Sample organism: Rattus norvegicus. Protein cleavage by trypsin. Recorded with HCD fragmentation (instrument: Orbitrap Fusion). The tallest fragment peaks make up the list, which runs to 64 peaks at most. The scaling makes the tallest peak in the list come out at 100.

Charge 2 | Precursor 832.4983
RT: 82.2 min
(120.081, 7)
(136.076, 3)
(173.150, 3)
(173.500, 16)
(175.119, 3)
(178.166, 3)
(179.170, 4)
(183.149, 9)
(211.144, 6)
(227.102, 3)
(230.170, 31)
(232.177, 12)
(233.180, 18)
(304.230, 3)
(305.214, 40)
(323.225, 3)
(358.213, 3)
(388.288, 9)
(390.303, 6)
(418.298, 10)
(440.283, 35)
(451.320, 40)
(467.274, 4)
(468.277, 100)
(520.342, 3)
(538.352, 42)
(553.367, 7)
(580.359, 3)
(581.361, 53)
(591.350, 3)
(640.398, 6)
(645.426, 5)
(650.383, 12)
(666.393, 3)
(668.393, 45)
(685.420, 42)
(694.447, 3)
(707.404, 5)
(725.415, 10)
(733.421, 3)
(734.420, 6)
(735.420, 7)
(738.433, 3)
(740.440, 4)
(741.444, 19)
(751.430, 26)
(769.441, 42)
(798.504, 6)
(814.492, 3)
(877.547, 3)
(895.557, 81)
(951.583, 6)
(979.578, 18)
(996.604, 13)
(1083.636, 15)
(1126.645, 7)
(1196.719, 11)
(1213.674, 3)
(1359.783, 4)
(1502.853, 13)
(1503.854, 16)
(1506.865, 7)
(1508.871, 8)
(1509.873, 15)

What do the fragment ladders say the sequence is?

In neutral form, the 2+ precursor at m/z 832.4983 has a mass of 1662.982 Da.

With water plus a proton (19.018) as the starting point, the y ladder from the C-terminus reads:
y1 451.320: +432.302 = K(+304.21)
y2 538.352: +87.032 = S
y3 685.420: +147.068 = F
y4 798.504: +113.084 = L/I
y5 895.557: +97.053 = P
y6 996.604: +101.047 = T
y7 1083.636: +87.032 = S
y8 1196.719: +113.083 = L/I
Interval from the last y ion to the full peptide (MH+): 467.27 = Y with the terminal +304.21

b series | from N-terminus | start H+ (1.007):
b1 468.277: +467.270 = Y with the terminal +304.21
b2 581.361: +113.084 = L/I
b3 668.393: +87.032 = S
b4 769.441: +101.048 = T
b6 979.578: +210.137 = a gap that could be L/I + P
b7 1126.645: +147.067 = F
b8 1213.674: +87.029 = S
The last b ion falls 432.30 short of MH+ minus water, which corresponds to K(+304.21)

The assignment is [+304.2071]-YLSTPIFSK[+304.2071], and calculation gives its mass as 1662.984 Da. The steps do not tell L from I, so the letters chosen there are not shown by the ladders.

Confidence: secure
Annotated peaks: 120.081 -> imm. F | 136.076 -> imm. Y | 183.149 -> int PI-CO | 211.144 -> int PI | 305.214 -> cleaved tag | 358.213 -> int PIF | 440.283 -> a1 | 451.320 -> y1 | 468.277 -> b1 | 520.342 -> y2-H2O | 538.352 -> y2 | 553.367 -> a2 | 581.361 -> b2 | 640.398 -> a3 | 650.383 -> b3-H2O | 668.393 -> b3 | 685.420 -> y3 | 741.444 -> a4 | 751.430 -> b4-H2O | 769.441 -> b4 | 798.504 -> y4 | 877.547 -> y5-H2O | 895.557 -> y5 | 951.583 -> a6 | 979.578 -> b6 | 996.604 -> y6 | 1083.636 -> y7 | 1126.645 -> b7 | 1196.719 -> y8 | 1213.674 -> b8